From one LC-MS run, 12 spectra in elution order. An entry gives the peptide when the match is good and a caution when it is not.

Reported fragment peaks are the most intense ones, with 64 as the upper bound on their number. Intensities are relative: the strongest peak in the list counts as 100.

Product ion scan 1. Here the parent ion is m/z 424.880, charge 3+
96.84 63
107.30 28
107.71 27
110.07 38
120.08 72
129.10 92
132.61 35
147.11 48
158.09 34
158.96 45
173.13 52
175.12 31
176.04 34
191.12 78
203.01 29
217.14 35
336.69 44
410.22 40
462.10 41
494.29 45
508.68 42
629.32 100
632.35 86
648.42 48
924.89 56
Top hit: none found

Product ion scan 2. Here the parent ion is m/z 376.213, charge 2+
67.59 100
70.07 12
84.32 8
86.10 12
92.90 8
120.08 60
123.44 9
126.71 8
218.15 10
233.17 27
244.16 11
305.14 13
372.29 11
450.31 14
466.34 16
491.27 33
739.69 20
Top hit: unknown

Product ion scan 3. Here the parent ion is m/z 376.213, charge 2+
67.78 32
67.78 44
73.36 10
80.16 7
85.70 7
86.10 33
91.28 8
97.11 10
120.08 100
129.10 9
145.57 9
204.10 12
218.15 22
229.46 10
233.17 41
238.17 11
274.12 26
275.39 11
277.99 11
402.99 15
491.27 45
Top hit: no peptide assigned

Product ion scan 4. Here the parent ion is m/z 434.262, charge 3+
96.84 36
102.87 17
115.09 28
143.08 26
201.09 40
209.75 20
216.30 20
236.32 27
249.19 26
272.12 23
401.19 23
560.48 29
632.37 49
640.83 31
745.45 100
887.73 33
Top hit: AAEAVIIDTIRK picked at isotope +1
Certainty: 80%
Fragment ions: 115.09 (a2), 143.08 (b2), 201.09 (internal AE), 272.12 (b3), 632.37 (y5), 745.45 (y6)

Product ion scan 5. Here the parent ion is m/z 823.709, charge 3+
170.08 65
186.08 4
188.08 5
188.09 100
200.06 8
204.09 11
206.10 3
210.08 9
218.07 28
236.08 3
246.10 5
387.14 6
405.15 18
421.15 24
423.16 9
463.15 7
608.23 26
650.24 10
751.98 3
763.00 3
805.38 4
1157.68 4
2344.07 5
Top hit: not identified

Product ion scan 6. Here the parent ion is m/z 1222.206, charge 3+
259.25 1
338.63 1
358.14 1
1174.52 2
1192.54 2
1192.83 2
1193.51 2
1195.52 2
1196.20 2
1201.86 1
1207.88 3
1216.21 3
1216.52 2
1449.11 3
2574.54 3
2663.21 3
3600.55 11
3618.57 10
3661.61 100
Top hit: not identified

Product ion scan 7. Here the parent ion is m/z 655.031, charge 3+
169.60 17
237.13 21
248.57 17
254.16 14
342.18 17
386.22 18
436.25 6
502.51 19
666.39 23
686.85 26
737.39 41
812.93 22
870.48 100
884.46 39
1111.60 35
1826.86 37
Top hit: VGVNQVVGVNLFDVYRGK
Certainty: 60%
Fragment ions: 342.18 (internal VNQ), 737.39 (y6), 884.46 (y7), 1111.60 (y9)

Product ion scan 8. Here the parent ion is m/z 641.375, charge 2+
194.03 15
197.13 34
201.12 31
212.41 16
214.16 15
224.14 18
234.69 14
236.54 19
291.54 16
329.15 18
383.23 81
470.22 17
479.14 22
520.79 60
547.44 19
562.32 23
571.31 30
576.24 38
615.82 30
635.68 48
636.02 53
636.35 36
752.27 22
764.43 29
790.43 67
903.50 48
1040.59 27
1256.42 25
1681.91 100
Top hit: not identified

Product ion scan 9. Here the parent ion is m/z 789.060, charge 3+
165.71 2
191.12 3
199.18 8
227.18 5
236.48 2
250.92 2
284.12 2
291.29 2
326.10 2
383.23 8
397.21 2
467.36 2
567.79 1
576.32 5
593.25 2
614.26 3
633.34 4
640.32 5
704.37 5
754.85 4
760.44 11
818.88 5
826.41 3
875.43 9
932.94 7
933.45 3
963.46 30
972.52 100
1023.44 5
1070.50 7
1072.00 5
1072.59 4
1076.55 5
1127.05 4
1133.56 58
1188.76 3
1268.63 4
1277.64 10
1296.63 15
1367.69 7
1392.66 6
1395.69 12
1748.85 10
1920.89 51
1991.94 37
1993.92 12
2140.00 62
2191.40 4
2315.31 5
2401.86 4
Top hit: ILFAGDLQDDLPARFEC[+57.0215]AASR
Certainty: 45%
Fragment ions: 199.18 (a2), 227.18 (b2), 593.25 (internal RFEC[+57.0215]), 1070.50 (b10-18), 1277.64 (y11), 1392.66 (y12), 1748.85 (y15), 1920.89 (y17), 1991.94 (y18)
Probably co-isolated: RYAEIASGDLGYVPDALGC[+57.0215]VLK, charge 3, m/z 789.74; its peaks: 576.32 (y5), 633.34 (b5), 704.37 (b6), 760.44 (y7), 963.46 (b9), 972.52 (y9), 1133.56 (b11), 1296.63 (b12), 1395.69 (b13)

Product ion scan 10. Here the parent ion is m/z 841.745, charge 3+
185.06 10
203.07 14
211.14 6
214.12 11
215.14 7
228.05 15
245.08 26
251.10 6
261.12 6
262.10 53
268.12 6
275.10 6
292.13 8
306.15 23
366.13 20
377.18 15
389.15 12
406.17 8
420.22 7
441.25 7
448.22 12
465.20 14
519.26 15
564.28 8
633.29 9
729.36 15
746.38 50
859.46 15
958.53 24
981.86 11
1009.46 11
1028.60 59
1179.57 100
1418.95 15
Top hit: not identified
Seems to contain ions of: AAYAAANLLVSDYVNE, charge 2, m/z 842.42; its peaks: 262.10 (y2), 306.15 (b3), 377.18 (b4), 448.22 (b5), 519.26 (b6), 746.38 (b8), 859.46 (b9), 958.53 (b10)

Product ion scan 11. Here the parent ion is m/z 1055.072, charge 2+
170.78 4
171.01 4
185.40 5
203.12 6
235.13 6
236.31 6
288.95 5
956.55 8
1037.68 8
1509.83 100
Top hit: VMGQALPELVDQVVEVVQR
Certainty: 60%
Fragment ions: 203.12 (a2), 956.55 (y8), 1509.83 (y13)

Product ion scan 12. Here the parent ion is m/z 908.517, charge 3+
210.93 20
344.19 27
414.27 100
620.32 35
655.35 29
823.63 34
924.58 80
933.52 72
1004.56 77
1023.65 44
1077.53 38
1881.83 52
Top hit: LNQEGLFQFPTVIGGVVLAVNIPGLK
Certainty: 60%
Fragment ions: 414.27 (y4), 655.35 (b6), 924.58 (y9), 1023.65 (y10), 1077.53 (b9)

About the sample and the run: The specimen is from Salmonella enterica subsp. enterica serovar Typhimurium str. 14028S. Recorded for this sample: strain: 14028s (NCTC 12023); genotype: wild type; material: whole cell lysate; treatment: growth temperature 20 °C; medium: LB medium. Protein digestion was performed with trypsin. Spectra were acquired on Q Exactive.